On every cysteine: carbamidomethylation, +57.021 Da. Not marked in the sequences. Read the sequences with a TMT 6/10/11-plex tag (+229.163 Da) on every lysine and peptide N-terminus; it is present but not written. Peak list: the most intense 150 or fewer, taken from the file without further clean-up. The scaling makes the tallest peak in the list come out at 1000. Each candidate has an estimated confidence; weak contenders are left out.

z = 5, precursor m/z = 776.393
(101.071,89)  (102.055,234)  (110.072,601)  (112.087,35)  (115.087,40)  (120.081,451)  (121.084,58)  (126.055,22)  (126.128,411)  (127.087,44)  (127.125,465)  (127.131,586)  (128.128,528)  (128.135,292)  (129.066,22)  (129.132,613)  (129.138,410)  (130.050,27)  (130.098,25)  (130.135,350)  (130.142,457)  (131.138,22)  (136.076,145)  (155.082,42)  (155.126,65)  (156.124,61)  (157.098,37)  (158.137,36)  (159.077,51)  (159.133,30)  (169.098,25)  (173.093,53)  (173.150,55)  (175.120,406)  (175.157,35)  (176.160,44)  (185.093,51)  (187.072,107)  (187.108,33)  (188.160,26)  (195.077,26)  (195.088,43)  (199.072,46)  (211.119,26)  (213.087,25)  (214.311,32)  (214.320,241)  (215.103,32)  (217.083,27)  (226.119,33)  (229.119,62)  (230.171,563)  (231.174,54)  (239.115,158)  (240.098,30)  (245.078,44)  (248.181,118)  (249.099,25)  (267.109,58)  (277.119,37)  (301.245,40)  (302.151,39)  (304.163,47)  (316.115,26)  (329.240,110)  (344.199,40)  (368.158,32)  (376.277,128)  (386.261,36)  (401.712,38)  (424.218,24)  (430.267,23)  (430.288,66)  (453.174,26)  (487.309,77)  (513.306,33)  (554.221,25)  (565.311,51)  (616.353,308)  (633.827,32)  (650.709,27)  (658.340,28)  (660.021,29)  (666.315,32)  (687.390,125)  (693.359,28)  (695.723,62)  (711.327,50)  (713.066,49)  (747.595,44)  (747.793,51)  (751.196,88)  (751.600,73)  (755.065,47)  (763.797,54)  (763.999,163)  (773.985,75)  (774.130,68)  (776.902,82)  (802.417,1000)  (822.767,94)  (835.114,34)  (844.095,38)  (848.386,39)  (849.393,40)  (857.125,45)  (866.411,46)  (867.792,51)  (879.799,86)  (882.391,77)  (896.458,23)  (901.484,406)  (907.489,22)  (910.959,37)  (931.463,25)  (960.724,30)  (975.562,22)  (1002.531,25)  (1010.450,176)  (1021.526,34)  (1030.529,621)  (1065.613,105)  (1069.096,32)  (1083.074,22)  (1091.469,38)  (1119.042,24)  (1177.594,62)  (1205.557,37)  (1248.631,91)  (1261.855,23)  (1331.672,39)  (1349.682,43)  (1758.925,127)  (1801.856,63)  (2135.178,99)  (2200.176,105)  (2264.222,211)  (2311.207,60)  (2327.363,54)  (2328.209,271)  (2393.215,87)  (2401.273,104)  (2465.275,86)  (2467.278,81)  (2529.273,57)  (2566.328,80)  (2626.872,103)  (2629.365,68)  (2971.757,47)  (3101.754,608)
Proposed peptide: VTGEADVEFATHEDAVAAM(ox)SKDKANM(ox)QHR - 98%
Modified residues: oxidation on M19 and oxidation on M26; Molecular formula: C155[13C]12H268N43[15N]3O55S2; Source protein: Heterogeneous nuclear ribonucleoprotein H (HNRNPH1, P31943); Taxon: Homo sapiens; Order not shown by the fragments: H12-E13, D14-A15, A17-D22, K23-H28
Peak assignments:
mz,ion
802.417,b6
1030.529,b8
129.132,reporter ion
110.072,immonium H
127.131,reporter ion
230.171,tag ion
128.128,reporter ion
127.125,reporter ion
130.142,reporter ion
120.081,immonium F
126.128,reporter ion
129.138,reporter ion
175.120,y1
901.484,b7
130.135,reporter ion
616.353,b4
128.135,reporter ion
2328.209,y17-CH4SO
102.055,immonium E
239.115,internal TH
687.390,b5
329.240,b1
187.072,internal GE
1065.613,y7-CH4SO
1248.631,b10
101.071,immonium Q
2465.275,y18-CH4SO
2566.328,y19-CH4SO
487.309,b3
430.288,b2
1801.856,b15
1177.594,b9
229.119,internal VE
121.084,immonium F+i
267.109,internal HE
2529.273,y18
231.174,tag ion+i
173.093,internal AT
159.077,internal TG
565.311,y7(2+)
755.065,y16(3+)
245.078,internal ED
1349.682,b11
155.082,internal AT-H2O
301.245,a1
1331.672,b11-H2O
277.119,internal EF
112.087,immonium R-NH3
187.108,internal DV-CO
368.158,internal THE
215.103,internal DV
660.021,y13(3+)
217.083,internal ED-CO
316.115,internal EAD
211.119,internal TH-CO
453.174,internal HEDA
249.099,internal HE-H2O
1002.531,a8
131.138,reporter ion

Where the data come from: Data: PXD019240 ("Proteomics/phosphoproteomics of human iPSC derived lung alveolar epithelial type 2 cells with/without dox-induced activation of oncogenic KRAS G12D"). Sample organism: Homo sapiens. Experimental condition: strain: iPSC line with NKX2-1 GFP and SFTPC tdTomato reporters; material: iPSC-derived alveolar epithelial type 2 cells; genotype: doxycycline-inducible KRAS G12D in AAVS1; extract: whole proteome; tmt mix: doxycycline vs vehicle. Protease used: trypsin. Instrument used: Q Exactive HF-X. Fragment m/z values are singly charged equivalents where a charge could be assigned, and as recorded otherwise.